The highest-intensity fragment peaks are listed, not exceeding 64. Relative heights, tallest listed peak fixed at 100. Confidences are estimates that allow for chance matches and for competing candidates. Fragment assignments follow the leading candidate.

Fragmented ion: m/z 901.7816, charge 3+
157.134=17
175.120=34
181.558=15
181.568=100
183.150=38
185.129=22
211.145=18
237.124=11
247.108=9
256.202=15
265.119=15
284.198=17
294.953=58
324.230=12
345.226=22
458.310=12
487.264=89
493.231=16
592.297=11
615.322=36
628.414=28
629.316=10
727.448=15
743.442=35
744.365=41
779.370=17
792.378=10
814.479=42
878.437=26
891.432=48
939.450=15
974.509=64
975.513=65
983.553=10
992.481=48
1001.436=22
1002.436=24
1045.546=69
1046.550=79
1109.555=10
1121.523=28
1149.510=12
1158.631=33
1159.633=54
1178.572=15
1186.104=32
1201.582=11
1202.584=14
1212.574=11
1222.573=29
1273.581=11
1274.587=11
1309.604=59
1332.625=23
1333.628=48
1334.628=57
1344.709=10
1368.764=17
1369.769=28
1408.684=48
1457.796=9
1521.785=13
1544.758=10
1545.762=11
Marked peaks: 175.120 (y1), 237.124 (a2), 247.108 (b2-H2O), 265.119 (b2), 487.264 (y4), 493.231 (b4), 592.297 (b5), 615.322 (y5), 744.365 (y6), 792.378 (b7), 891.432 (y7), 939.450 (b8), 992.481 (y8), 1109.555 (b9), 1121.523 (y9), 1178.572 (b10-H2O), 1222.573 (y10), 1309.604 (y11), 1408.684 (y12)
Peptide matches:
1. YTLDVEAFK(+42.01)SVVSTETFEQPSQR: almost certain, 99%
Mods: acetylation on K9
Calculated monoisotopic mass: 2702.3075 Da
Cleavages seen: 16 of 22
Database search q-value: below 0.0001
Precursor neutral mass: 2702.323 Da

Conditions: Sample origin: Saccharomyces cerevisiae. Experimental condition: material: cells; medium: medium lacking leucine and uracil. Digestion: trypsin. Spectra from Orbitrap Eclipse, fragmentation method HCD.